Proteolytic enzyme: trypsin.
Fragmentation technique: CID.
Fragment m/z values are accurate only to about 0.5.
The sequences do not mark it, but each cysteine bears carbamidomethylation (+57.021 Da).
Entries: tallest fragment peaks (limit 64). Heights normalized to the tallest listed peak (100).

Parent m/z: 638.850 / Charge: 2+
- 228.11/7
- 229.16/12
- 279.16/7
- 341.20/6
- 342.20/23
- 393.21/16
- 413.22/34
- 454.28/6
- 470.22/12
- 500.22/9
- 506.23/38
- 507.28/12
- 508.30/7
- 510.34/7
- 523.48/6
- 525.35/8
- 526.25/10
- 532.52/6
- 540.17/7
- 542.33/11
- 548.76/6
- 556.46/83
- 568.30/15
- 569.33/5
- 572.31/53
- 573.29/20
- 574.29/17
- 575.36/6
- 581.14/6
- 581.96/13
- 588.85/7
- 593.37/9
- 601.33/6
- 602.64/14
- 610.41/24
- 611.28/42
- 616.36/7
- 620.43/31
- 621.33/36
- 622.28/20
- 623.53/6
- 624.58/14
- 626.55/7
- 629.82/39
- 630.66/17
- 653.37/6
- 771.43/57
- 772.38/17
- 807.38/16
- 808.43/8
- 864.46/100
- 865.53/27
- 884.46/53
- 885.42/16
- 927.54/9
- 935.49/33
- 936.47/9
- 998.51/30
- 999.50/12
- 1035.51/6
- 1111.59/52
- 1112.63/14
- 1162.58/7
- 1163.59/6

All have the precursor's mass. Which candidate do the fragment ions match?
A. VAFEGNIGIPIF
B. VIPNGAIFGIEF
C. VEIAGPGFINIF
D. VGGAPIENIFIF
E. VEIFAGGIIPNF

VEIAGPGFINIF (C). Matched b and y ions by option: 3 for A, 1 for B, 16 for C, 5 for D and 4 for E.

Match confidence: 0.99
Identified fragments: 229.16: b2; 279.16: y2; 342.20: b3; 393.21: y3; 413.22: b4; 470.22: b5; 506.23: y4; 507.28: y4 isotope; 629.82: precursor-H2O^2+; 653.37: y5; 771.43: b8; 772.38: b8 isotope; 807.38: y7; 808.43: y7 isotope; 864.46: y8; 865.53: y8 isotope; 884.46: b9; 885.42: b9 isotope; 935.49: y9; 936.47: y9 isotope; 998.51: b10; 999.50: b10 isotope; 1111.59: b11; 1112.63: b11 isotope